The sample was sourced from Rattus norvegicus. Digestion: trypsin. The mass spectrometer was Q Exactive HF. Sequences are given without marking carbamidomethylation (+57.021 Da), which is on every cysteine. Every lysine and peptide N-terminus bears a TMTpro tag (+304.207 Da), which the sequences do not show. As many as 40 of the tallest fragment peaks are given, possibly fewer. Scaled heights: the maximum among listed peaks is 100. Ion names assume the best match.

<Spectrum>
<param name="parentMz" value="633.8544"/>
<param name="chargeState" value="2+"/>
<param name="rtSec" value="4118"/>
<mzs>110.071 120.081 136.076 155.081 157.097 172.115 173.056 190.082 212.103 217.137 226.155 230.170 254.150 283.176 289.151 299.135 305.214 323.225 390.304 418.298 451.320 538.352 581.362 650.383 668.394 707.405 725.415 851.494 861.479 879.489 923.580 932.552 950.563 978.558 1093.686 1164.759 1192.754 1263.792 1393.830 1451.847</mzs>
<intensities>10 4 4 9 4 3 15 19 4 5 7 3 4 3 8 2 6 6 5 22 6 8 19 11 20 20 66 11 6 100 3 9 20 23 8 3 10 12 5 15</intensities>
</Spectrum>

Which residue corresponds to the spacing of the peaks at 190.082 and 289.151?
The peaks are 99.069 apart, matching valine (V) with residue mass 99.068.

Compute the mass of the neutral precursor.
A neutral mass of 1265.694 Da follows from (m/z − 1.00728) × 2.

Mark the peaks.
- imm(Y), 136.076
- int(GP), 155.081
- int(GV), 157.097
- y2-NH3+, 173.056
- y2+, 190.082
- int(GPG), 212.103
- int(PGV), 254.150
- y3+, 289.151
- int(SGPG), 299.135
- cleaved tag, 305.214
- a1+, 390.304
- b1+, 418.298
- b2+, 581.362
- b3-H2O+, 650.383
- b3+, 668.394
- b4-H2O+, 707.405
- b4+, 725.415
- a6+, 851.494
- b6-H2O+, 861.479
- b6+, 879.489
- a7+, 950.563
- b7+, 978.558

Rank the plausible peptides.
{"LYSGPGVVGN": "confident, 99%"}

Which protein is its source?
Mannose-1-phosphate guanylyltransferase catalytic subunit beta (Gmppb, A6I329), residues 244 to 253.

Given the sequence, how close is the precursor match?
Using the theoretical m/z of 633.8543, one obtains an error of +0.2 ppm.

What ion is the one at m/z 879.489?
The ion at m/z 879.489 is b6+, corresponding to the first 6 residues (LYSGPG), charge 1+.

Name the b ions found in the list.
b1, b2, b3, b4, b6 and b7.